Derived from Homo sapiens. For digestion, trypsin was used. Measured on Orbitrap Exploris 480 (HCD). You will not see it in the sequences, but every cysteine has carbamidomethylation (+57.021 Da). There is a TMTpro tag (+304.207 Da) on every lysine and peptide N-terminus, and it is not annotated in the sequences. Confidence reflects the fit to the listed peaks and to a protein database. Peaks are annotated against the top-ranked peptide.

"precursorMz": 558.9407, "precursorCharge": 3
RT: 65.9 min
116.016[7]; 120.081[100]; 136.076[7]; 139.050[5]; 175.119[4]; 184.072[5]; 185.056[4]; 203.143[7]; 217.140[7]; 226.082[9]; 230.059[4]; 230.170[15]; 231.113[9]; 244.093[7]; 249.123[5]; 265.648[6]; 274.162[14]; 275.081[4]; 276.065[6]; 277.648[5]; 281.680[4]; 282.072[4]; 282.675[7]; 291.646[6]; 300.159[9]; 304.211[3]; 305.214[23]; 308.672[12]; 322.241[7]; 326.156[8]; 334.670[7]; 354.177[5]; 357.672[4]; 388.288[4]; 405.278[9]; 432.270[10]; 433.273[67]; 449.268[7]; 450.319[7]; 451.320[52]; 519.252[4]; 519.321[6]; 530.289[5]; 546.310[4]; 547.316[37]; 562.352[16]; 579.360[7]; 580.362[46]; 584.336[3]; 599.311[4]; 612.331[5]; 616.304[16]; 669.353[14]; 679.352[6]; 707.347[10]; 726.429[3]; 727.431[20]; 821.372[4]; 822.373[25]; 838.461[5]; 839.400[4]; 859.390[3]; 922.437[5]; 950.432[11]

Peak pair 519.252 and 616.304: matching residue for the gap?
The spacing comes out at 97.052. That corresponds to proline (P), residue mass 97.053.

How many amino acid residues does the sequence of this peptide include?
12 residues long.

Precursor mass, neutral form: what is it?
Subtract 1.00728 from the m/z and multiply the result by 3: 1673.800 Da.

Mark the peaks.
y1 +R = 175.12, y4 +EQS = 519.25, y5 +P = 616.30, y7 +NE = 859.39, b2 +SG = 449.27, b3 +Y = 612.33, b4 +G = 669.35, a3 = 584.34, Imm-F = 120.08, Imm-Y = 136.08, whole tag = 305.21

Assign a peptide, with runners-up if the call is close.
SGYGFNEPEQSR (99%)
Probable second peptide in the scan: QNCDQFEK/3 at m/z 559.62, with y1 = 451.32, b2 = 547.32, y2 = 580.36, b3 = 707.35, y3 = 727.43, b4 = 822.37, b5 = 950.43